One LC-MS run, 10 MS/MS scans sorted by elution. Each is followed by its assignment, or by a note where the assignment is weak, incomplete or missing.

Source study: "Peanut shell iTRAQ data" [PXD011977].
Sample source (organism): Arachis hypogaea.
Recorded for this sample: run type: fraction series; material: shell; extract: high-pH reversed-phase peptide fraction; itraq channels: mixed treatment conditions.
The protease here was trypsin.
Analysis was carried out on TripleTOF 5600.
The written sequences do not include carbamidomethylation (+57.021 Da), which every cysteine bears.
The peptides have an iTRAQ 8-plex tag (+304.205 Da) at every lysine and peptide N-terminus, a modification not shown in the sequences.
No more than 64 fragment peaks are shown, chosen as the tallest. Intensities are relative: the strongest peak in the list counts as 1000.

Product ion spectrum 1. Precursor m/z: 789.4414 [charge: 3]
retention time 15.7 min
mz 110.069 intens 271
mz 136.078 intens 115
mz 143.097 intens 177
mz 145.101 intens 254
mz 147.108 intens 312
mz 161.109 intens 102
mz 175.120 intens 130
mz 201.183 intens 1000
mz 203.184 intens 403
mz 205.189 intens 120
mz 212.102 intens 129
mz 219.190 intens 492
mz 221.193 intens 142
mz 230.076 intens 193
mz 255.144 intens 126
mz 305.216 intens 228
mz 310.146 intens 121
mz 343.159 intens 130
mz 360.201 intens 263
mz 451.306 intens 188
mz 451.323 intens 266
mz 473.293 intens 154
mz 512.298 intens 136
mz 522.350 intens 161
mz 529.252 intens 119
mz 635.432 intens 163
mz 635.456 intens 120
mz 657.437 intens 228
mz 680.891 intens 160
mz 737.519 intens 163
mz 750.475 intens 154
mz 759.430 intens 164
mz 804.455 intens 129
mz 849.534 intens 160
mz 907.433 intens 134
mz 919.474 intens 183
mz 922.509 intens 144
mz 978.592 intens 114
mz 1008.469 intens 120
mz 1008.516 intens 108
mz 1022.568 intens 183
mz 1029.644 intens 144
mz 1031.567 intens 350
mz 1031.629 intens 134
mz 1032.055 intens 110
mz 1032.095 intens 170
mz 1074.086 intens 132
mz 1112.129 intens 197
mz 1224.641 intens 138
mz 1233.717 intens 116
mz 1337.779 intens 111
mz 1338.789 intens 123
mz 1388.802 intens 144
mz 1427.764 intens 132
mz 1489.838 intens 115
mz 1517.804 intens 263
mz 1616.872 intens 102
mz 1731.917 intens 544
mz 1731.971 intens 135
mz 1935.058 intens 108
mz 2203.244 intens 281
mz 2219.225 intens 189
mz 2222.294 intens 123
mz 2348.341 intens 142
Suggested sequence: no peptide assigned

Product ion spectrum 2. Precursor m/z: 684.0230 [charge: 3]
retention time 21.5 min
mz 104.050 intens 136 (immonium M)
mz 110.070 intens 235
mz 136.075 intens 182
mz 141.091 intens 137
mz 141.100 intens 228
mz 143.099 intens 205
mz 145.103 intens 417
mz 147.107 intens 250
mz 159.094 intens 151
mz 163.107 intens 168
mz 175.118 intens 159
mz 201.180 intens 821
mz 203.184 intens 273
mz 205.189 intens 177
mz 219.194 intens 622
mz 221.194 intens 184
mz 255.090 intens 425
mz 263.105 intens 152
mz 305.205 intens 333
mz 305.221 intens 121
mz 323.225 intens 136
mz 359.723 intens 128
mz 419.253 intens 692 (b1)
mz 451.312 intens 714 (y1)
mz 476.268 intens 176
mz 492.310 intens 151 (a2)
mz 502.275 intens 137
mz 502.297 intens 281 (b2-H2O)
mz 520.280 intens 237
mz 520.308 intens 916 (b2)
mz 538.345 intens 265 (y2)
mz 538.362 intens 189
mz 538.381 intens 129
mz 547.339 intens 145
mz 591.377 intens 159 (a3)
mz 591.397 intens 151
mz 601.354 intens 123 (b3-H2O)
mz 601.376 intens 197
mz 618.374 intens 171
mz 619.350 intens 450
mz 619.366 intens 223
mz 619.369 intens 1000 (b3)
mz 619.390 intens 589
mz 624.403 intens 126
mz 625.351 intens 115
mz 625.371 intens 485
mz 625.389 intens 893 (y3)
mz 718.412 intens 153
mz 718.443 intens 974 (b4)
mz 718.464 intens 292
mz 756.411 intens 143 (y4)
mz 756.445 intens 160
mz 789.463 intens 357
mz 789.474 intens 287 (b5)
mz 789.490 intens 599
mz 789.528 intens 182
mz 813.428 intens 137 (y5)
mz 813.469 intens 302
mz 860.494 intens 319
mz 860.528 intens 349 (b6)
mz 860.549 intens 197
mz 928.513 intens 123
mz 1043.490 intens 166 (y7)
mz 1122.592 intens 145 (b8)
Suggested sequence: NTVVAAFDN[Deamidated]GMSSK
Probability: 90%

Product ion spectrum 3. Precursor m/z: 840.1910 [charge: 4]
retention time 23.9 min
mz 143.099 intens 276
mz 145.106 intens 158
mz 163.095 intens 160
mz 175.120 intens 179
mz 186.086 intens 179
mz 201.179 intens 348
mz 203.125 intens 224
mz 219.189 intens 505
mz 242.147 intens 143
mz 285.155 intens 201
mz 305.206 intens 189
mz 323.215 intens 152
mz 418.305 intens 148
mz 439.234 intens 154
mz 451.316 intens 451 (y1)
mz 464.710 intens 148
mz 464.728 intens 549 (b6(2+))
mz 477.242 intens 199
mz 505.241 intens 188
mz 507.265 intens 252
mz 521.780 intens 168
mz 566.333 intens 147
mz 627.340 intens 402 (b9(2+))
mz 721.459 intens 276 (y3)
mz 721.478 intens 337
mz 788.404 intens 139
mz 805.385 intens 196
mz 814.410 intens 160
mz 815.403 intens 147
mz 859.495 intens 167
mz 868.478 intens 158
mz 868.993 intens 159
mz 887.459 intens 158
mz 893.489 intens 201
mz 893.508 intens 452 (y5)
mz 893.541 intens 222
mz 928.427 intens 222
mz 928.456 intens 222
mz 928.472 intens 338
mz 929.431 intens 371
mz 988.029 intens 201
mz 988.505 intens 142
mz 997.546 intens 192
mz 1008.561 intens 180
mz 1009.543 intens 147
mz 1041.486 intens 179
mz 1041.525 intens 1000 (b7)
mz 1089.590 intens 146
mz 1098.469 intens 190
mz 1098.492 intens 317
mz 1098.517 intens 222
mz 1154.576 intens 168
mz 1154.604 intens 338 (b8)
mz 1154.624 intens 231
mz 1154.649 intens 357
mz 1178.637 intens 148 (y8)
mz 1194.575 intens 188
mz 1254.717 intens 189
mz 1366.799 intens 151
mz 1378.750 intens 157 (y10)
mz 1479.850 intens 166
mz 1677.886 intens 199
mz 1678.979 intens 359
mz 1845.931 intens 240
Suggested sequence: HADADNILVIQQGQATVTVAN[Deamidated]GN[Deamidated]NRK
Probability: 85%

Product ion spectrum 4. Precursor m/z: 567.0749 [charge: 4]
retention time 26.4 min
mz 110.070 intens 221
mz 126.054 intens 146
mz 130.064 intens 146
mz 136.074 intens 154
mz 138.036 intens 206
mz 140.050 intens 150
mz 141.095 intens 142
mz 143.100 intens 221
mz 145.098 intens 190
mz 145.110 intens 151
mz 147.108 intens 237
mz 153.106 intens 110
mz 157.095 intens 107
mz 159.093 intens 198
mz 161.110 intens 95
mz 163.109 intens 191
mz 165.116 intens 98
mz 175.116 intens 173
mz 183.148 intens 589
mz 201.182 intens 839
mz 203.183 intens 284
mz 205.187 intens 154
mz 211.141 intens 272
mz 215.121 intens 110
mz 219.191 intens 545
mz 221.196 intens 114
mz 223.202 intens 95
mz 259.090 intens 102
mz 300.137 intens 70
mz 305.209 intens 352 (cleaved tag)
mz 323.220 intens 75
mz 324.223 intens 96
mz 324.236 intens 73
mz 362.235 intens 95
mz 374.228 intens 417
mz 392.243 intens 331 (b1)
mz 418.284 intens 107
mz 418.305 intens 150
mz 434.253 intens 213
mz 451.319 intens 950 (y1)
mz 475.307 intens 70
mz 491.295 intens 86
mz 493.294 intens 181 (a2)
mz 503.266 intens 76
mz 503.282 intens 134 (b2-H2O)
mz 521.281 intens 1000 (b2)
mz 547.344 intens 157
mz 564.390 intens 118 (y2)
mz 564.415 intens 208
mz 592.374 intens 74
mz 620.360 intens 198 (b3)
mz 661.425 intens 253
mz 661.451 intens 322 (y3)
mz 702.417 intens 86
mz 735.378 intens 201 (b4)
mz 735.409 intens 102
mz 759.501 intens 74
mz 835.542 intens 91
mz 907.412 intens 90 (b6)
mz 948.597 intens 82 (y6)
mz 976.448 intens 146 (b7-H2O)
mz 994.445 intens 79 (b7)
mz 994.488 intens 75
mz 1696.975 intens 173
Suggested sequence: SEVDN[Deamidated]GSPIIISSPLK
Probability: 90%

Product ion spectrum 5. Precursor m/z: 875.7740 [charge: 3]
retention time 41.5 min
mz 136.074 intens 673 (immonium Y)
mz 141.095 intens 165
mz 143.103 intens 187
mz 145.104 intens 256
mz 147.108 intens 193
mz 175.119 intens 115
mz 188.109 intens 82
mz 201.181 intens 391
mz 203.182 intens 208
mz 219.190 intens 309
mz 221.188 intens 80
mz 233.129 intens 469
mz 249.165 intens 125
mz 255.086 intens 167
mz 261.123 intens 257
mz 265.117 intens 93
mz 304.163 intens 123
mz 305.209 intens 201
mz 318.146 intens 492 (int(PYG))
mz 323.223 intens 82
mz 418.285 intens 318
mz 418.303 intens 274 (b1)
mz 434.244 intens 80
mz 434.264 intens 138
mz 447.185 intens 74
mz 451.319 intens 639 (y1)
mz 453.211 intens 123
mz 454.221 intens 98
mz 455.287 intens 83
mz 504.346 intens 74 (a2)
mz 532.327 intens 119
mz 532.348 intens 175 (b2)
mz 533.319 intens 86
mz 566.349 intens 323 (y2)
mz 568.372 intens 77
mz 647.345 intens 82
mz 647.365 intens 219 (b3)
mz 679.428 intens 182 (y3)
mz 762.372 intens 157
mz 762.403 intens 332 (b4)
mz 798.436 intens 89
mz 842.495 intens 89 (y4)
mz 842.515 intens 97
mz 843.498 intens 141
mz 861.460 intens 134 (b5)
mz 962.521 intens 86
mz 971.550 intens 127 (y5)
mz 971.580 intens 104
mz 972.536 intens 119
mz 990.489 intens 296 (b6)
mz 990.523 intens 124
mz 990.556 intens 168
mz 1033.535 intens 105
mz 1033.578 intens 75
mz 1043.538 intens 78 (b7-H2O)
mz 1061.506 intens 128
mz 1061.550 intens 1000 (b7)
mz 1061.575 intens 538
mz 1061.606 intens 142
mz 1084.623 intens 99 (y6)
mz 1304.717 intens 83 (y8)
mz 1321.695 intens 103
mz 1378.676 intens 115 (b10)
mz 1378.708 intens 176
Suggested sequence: INN[Deamidated]DVEAPYGYIEYLDK
Probability: 60%
Runners-up: IN[Deamidated]NDVEAPYGYIEYLDK (confidence 40%)
Localization is not certain.

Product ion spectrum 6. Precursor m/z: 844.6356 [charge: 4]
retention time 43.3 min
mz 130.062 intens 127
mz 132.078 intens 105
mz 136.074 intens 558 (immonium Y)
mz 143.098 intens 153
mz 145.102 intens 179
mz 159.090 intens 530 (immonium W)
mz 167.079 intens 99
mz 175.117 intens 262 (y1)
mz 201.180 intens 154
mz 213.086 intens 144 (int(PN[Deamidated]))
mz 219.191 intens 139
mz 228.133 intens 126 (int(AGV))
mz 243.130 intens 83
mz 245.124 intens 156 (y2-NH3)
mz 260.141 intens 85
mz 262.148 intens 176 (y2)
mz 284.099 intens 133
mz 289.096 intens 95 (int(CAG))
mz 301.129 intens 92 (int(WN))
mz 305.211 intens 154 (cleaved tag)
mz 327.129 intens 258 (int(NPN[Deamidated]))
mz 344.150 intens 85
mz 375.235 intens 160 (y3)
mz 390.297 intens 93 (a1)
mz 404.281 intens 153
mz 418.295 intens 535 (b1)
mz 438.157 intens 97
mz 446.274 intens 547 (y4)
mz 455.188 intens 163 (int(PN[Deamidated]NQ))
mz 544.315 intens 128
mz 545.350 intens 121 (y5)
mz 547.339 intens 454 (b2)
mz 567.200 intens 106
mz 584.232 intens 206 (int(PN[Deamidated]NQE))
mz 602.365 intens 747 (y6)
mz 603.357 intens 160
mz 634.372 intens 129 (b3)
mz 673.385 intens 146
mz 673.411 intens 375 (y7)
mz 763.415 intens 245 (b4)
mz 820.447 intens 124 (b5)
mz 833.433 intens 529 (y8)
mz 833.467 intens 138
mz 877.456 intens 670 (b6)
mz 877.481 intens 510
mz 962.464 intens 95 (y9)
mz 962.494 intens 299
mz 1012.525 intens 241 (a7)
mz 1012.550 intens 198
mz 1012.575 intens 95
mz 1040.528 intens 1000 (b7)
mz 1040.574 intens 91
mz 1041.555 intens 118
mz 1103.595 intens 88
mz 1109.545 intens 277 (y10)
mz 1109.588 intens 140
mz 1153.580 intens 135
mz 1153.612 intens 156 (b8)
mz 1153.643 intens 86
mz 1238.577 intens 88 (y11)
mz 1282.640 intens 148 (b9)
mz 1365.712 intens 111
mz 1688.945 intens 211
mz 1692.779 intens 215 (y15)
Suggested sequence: IESEGGYIETWNPN[Deamidated]NQEFQ[Deamidated]CAGVALSR
Probability: 30%
Runners-up: IESEGGYIETWNPNN[Deamidated]QEFQ[Deamidated]CAGVALSR (confidence 30%); IESEGGYIETWNPNNQEFQ[Deamidated]CAGVALSR as its M+1 isotope (confidence 10%); IESEGGYIETWNPNNQ[Deamidated]EFQ[Deamidated]CAGVALSR (confidence 10%)

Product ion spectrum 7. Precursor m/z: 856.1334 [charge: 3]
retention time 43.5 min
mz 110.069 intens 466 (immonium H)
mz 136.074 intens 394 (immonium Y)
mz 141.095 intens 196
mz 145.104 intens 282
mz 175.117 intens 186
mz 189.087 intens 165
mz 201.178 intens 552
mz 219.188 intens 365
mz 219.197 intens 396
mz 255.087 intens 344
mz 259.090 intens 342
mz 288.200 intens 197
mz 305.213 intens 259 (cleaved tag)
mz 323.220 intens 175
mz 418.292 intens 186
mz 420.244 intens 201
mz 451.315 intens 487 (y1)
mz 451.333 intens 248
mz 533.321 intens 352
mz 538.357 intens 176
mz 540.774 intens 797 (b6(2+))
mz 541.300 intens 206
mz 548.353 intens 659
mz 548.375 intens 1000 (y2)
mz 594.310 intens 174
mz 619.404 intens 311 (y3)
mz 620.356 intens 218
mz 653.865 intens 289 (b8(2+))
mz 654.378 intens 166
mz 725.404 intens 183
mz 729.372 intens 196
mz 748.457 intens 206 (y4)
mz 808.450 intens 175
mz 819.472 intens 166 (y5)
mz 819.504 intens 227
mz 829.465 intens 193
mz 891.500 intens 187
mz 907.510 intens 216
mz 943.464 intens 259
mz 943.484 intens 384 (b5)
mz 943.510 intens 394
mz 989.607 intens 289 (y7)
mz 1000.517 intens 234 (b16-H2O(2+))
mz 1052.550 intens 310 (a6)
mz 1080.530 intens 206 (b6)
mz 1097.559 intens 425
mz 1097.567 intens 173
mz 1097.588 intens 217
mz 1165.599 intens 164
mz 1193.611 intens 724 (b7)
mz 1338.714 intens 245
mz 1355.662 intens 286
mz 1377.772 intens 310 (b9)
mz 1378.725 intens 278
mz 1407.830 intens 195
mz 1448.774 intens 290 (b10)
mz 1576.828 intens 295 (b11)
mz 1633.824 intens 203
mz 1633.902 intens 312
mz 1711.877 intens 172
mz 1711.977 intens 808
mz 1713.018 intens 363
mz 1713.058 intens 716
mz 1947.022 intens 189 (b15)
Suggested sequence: YNFVDHLLAAQGLAEAPK as its M+1 isotope
Probability: 95%

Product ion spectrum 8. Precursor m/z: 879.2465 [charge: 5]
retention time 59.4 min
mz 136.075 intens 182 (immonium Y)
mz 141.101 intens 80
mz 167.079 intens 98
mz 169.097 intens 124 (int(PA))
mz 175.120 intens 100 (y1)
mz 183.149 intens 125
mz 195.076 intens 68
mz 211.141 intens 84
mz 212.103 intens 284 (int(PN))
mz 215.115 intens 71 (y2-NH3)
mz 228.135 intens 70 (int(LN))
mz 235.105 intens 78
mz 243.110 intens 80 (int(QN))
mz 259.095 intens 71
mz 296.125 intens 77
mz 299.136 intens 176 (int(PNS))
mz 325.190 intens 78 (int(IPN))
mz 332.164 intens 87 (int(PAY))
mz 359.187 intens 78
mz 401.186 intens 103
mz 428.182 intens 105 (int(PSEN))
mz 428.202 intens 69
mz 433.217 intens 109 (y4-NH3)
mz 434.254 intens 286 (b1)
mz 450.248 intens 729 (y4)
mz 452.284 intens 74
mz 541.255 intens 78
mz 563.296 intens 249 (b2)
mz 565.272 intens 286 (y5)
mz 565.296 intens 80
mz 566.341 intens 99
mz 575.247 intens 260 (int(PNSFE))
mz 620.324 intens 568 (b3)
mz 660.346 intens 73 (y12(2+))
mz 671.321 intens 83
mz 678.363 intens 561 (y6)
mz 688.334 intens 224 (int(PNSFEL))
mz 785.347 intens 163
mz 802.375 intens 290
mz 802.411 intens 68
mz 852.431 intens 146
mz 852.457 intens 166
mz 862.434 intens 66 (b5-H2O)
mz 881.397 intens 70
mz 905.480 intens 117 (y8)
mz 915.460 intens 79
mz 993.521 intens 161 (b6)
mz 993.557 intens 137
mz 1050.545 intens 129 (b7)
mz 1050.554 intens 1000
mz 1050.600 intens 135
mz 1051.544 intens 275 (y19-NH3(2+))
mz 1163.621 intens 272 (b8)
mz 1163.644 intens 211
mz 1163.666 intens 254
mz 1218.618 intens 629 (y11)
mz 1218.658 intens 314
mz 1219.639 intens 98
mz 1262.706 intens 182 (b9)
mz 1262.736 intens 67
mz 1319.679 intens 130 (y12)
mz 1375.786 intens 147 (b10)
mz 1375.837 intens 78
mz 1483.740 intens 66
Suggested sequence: EEGPYIGLVIPNSFELNPLLQNPAYTPSENIIDFAGR
Probability: 90%

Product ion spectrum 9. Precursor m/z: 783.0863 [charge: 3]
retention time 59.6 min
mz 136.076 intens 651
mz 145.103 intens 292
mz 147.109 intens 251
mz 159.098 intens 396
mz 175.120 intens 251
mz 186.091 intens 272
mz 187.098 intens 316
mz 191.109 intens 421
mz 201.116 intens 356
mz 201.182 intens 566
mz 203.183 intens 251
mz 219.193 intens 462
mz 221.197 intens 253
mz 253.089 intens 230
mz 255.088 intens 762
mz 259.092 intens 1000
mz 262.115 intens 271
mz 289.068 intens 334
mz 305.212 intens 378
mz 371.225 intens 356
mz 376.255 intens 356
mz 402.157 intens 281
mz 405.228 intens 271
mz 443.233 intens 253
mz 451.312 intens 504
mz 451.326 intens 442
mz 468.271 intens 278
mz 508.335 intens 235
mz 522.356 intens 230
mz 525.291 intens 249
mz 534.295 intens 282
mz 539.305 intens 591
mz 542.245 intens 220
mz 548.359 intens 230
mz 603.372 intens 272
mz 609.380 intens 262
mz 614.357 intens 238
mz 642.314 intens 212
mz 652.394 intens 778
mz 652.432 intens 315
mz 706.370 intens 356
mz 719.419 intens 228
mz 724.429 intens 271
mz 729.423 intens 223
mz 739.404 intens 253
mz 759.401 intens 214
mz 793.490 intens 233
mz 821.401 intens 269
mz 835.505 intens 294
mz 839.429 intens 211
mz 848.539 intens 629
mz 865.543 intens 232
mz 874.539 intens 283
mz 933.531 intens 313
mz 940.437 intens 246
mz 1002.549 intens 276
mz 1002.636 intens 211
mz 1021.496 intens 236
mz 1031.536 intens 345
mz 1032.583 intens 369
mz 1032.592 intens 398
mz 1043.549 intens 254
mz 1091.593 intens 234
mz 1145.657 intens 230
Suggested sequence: not identified

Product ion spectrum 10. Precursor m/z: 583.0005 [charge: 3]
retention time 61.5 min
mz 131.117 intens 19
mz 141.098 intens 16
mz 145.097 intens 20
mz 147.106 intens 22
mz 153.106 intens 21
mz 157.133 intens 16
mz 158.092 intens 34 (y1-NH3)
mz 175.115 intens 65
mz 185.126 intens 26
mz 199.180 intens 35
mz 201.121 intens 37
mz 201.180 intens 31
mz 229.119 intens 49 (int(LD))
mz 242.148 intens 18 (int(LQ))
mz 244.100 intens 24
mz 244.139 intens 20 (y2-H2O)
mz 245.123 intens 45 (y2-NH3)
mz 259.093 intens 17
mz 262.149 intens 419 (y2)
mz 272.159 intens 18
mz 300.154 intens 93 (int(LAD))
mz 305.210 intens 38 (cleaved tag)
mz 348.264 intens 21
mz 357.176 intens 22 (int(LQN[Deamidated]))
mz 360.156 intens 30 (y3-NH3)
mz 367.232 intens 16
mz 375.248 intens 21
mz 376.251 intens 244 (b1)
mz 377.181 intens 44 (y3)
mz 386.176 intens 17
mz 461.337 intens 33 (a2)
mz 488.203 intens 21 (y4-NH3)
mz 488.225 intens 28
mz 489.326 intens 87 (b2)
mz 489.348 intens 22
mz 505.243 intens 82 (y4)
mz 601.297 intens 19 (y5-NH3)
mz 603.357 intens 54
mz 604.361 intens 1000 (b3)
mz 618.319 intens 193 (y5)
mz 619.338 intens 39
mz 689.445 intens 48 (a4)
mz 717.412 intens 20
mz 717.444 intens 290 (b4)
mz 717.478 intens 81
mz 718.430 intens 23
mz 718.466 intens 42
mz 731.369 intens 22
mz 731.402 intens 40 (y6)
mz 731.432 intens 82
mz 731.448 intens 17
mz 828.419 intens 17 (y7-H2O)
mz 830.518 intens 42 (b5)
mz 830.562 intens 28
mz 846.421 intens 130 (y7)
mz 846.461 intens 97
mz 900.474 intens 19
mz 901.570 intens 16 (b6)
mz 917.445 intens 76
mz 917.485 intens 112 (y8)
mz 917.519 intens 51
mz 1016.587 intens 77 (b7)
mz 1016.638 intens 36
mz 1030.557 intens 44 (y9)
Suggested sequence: ALDILADILQN[Deamidated]SR
Probability: 99%